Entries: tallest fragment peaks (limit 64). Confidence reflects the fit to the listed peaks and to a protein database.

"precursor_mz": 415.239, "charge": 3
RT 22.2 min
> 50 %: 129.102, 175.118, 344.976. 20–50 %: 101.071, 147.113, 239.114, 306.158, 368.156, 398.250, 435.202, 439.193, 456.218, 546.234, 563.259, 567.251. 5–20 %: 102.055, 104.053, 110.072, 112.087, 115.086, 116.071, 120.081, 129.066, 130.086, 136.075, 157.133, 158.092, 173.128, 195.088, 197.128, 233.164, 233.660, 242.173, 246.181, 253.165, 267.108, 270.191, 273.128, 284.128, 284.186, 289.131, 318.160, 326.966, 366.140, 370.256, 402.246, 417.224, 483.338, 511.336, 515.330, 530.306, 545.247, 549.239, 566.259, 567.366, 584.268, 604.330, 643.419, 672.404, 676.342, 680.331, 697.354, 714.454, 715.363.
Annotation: 101.071: imm(Q), 102.055: imm(E), 112.087: imm(R-NH3), 129.102: y1-H2O, 130.086: y1-NH3, 147.113: y1, 246.181: y2, 253.165: b2-NH3, 270.191: b2, 370.256: a3, 398.250: b3, 483.338: a4, 511.336: b4, 604.330: y5, 715.363: y6-H2O
Match: LRQIEEQTVK
Reliability: high, 90%
Bond coverage: 6 of 9 | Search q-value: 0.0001 | From protein: Radixin (Rdx, P26043) | Residues the ladder does not order: L1-R2, E6-T8
Likely co-fragmented peptide: THEAQIQEMR, 3+, precursor 414.87. Ions: 175.118: y1, 239.114: b2, 306.158: y2, 368.156: b3, 435.202: y3, 439.193: b4, 563.259: y4, 567.251: b5, 676.342: y5, 680.331: b6

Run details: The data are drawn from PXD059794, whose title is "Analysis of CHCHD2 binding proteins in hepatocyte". The analysed material came from Mus musculus. Sample details: material: primary hepatocytes; genotype: overexpression of human CHCHD2 (adenovirus); extract: co-immunoprecipitation eluate. The proteins underwent trypsin digestion. Instrument: Q Exactive HF.